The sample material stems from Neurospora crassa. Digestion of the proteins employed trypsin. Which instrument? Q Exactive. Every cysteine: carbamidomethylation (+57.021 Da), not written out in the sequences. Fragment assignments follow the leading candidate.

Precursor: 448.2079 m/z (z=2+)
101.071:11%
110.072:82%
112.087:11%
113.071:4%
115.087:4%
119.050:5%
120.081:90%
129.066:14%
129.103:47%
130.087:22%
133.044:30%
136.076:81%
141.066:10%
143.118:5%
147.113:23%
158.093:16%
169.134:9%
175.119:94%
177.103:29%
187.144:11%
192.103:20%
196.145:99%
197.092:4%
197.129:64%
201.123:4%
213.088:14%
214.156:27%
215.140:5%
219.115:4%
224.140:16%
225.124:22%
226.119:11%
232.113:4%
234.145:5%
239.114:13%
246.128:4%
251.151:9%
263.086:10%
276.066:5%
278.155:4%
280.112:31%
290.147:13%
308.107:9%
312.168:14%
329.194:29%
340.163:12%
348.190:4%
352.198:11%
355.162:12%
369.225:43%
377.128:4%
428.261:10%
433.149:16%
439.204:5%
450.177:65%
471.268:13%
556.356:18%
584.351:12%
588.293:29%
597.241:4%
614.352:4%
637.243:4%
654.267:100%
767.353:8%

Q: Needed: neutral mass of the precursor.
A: The m/z less the proton mass (1.00728), all multiplied by 2, is 894.401 Da.

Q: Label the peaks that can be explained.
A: {"175.119": "y1 +R", "290.147": "y2 +D", "450.177": "y3 +C", "597.241": "y4 +F", "654.267": "y5 +G", "767.353": "y6 +L", "158.093": "y1-NH3", "433.149": "y3-NH3", "637.243": "y5-NH3", "224.140": "b2-H2O", "225.124": "b2-NH3", "101.071": "a1", "214.156": "a2", "439.204": "prec-H2O 2+", "112.087": "immonium R-NH3", "120.081": "immonium F", "133.044": "immonium C(cam)"}

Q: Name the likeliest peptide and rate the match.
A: QLGFCDR
Estimated confidence: 0.99
Not ruled out: nothing close